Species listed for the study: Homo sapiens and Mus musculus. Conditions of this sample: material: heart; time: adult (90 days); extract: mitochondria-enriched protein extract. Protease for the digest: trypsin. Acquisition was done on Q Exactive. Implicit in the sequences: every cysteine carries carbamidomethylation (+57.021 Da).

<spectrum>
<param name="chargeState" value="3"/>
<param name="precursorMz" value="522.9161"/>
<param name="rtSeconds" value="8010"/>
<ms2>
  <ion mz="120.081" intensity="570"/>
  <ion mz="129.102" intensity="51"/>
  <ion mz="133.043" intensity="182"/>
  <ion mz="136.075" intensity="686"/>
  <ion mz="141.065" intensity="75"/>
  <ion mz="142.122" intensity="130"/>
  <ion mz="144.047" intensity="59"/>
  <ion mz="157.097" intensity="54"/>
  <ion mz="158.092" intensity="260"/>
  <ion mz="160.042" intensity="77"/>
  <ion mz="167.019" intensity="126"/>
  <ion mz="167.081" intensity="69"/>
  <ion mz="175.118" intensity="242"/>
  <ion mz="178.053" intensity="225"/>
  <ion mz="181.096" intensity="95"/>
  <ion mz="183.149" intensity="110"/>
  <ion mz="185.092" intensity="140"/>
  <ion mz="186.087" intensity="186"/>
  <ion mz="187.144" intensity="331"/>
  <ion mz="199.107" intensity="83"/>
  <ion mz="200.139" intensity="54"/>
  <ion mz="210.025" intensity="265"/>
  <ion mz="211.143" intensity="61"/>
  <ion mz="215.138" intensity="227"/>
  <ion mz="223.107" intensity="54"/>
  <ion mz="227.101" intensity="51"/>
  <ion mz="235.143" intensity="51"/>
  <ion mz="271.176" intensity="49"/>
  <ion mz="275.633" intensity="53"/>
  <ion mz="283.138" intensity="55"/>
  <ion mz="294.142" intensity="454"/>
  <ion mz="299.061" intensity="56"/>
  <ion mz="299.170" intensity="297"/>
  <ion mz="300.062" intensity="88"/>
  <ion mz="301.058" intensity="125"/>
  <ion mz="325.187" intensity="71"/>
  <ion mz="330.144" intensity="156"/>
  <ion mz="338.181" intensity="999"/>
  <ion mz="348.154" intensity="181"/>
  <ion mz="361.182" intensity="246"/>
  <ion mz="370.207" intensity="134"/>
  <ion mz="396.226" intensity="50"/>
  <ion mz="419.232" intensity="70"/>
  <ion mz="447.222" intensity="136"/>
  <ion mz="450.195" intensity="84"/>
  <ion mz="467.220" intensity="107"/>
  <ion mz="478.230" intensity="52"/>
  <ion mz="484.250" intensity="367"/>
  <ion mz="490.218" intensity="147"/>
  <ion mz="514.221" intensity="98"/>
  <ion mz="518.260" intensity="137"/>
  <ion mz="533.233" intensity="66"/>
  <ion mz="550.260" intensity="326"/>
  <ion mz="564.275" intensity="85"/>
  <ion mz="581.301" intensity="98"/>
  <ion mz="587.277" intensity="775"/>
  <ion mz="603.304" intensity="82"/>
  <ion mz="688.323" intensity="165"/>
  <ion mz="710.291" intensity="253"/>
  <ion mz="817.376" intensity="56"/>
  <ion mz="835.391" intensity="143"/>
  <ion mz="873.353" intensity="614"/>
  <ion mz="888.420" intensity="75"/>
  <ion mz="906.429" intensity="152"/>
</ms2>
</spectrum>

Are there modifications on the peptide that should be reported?
No, none to report.

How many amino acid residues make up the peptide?
Length: 13 residues.

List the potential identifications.
NALANPLYCPDYR (firm)

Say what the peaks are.
175.12 is y1+, 338.18 is y2+, 550.26 is y4+, 275.63 is y4++, 710.29 is y5+, 873.35 is y6+, 186.09 is b2+, 299.17 is b3+, 370.21 is b4+, 484.25 is b5+, 581.30 is b6+, 533.23 is y4-NH3+, 467.22 is b5-NH3+, 564.28 is b6-NH3+, 158.09 is a2+, 271.18 is a3+, 183.15 is PL-CO internal, 211.14 is PL internal, 283.14 is ANP internal, 325.19 is NPL internal, 396.23 is LANP internal, 133.04 is immonium C(cam), 136.08 is immonium Y
Probably mixed in: ITPSYVAFTPEGER/3 at m/z 522.93, with 215.14 is b2+, 361.18 is y3+, 587.28 is y5+, 688.32 is y6+, 835.39 is y7+, 906.43 is y8+